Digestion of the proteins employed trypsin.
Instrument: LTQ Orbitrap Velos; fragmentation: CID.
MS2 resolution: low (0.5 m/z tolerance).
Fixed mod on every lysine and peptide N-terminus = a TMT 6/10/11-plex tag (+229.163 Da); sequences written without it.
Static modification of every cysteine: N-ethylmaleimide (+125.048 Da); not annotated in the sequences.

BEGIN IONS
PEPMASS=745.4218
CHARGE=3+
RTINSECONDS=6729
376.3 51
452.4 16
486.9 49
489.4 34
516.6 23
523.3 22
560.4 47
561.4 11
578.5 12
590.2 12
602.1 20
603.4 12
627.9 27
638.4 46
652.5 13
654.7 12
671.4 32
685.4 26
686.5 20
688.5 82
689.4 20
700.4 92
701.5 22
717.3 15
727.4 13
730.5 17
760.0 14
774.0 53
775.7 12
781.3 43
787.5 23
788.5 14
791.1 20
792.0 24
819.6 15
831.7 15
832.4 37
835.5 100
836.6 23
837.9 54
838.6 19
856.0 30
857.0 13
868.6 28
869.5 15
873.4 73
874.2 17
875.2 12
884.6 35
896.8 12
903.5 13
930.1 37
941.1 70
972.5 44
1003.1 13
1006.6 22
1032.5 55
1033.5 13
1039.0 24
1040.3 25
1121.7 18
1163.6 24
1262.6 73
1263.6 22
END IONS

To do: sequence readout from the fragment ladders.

The precursor at m/z 745.4218, charge 3+, has a neutral mass of 2233.244 Da.

For the y series, read from the C-terminus and start from water plus a proton (19.018):
y1 376.3: +357.3 = K(+229.16)
y2 489.4: +113.1 = L/I
y3 560.4: +71.0 = A
y4 688.5: +128.1 = Q
y5 835.5: +147.0 = F
y6 972.5: +137.0 = H
Between the last y ion and the whole peptide (MH+): 1261.8 = residues left unassigned

With a proton (1.007) as the starting point, the b ladder from the N-terminus reads:
b(n) 685.4: +684.4 = residues left unassigned
b(n) 832.4: +147.0 = F
b(n) 903.5: +71.1 = A
b(n) 1032.5: +129.0 = E
b(n) 1163.6: +131.1 = M
b(n) 1262.6: +99.0 = V

Result: (684.4 Da)FAEMVHFQALK, incomplete where a mass is shown. L = Leu or Ile.

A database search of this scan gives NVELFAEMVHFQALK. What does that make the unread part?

(+229.16)-NVEL weighs 684.401, for the gap of 684.4.
Calculated mass 2233.233 Da; observed 2233.244 Da.

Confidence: 99%
Peak identities:
* 835.5 = y5
* 700.4 = b10(2+)
* 688.5 = y4
* 1262.6 = b9
* 873.4 = b13(2+)
* 1032.5 = b7
* 837.9 = b12(2+)
* 774.0 = b11(2+)
* 376.3 = y1
* 486.9 = y6(2+)
* 560.4 = y3
* 972.5 = y6
* 832.4 = b5
* 930.1 = b14(2+)
* 489.4 = y2
* 685.4 = b4
* 1163.6 = b8
* 836.6 = y5 13C
* 1263.6 = b9 13C
* 602.1 = y8(2+)
* 689.4 = y4 13C
* 903.5 = b6
* 1033.5 = b7 13C
* 896.8 = y13(2+)
* 775.7 = y11(2+)
* 561.4 = y3 13C